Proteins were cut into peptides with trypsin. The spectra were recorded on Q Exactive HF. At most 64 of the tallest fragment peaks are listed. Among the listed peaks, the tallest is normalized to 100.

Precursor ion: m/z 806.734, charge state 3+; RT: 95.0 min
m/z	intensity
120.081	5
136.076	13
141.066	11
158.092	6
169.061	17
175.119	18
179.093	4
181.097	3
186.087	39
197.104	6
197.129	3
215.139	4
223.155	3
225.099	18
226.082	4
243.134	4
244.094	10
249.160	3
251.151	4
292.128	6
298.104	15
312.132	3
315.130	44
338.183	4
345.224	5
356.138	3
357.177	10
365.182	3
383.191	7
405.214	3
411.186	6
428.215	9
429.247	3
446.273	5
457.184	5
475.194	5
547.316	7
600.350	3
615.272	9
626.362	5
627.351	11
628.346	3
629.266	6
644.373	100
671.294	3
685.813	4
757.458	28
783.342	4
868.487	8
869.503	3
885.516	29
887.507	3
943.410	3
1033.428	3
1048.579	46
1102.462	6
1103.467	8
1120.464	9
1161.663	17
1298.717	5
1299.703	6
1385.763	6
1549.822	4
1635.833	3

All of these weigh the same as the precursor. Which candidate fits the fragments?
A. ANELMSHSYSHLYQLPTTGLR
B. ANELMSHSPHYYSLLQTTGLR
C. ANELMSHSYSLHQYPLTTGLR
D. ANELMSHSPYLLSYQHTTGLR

ANELMSHSYSHLYQLPTTGLR, choice A.

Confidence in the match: confident
Peak labels: 175.119 is y1, 345.224 is y3, 446.273 is y4, 547.316 is y5, 644.373 is y6, 757.458 is y7, 885.516 is y8, 1048.579 is y9, 1161.663 is y10, 1298.717 is y11, 1385.763 is y12, 1635.833 is y14, 186.087 is b2, 315.130 is b3, 428.215 is b4, 783.342 is b7, 1033.428 is b9, 1120.464 is b10, 629.266 is b11(2+), 685.813 is b12(2+), 429.247 is y4-NH3, 626.362 is y6-H2O, 627.351 is y6-NH3, 868.487 is y8-NH3, 169.061 is b2-NH3, 298.104 is b3-NH3, 411.186 is b4-NH3, 1102.462 is b10-H2O, 158.092 is a2, 197.104 is SH-CO internal, 215.139 is EL-CO internal, 223.155 is HL-CO internal, 225.099 is SH internal, 226.082 is NE-H2O internal, 243.134 is EL internal, 244.094 is NE internal, 251.151 is HL internal, 292.128 is YQ internal, 312.132 is SHS internal, 338.183 is SHL internal, 356.138 is MSH internal, 357.177 is NEL internal, 405.214 is LYQ internal, 475.194 is SHSY internal, 136.076 is immonium Y, 1103.467 is b10-H2O iso1